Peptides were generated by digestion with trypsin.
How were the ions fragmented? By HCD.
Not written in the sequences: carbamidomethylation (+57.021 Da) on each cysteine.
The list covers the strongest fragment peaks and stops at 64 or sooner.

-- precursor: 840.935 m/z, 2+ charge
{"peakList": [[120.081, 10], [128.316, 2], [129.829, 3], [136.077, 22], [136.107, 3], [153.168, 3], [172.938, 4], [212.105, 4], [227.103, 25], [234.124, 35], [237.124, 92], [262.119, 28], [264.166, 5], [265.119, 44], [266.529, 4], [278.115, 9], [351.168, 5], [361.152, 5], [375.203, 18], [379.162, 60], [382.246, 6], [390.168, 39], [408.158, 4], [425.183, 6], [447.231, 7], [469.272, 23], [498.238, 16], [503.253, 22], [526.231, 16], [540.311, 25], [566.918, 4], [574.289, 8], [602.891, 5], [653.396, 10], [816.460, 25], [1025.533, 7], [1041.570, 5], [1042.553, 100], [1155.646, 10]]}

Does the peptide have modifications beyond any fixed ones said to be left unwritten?
Yes. Reportable: a heavy SILAC label on K14.

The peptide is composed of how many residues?
Residues: 14.

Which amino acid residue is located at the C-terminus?
Lysine (K).

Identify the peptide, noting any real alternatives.
TYNFLPEYLASTQK(+6)
Match confidence: 0.99
Other candidates: none in contention

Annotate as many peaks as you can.
F immonium at 120.081; Y immonium at 136.077; y1-NH3 at 136.107; internal PE at 227.103; internal NF-CO at 234.124; a2 at 237.124; internal NF at 262.119; y2-NH3 at 264.166; b2 at 265.119; internal YN at 278.115; a3 at 351.168; b3-H2O at 361.152; internal NFL at 375.203; b3 at 379.162; internal PEY at 390.168; internal YNF at 425.183; y4 at 469.272; a4 at 498.238; internal LPEY at 503.253; b4 at 526.231; y5 at 540.311; internal PEYLA at 574.289; y6 at 653.396; y7 at 816.460; y9-NH3 at 1025.533; y9 at 1042.553; y10 at 1155.646

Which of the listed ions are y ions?
y4, y5, y6, y7, y9 and y10.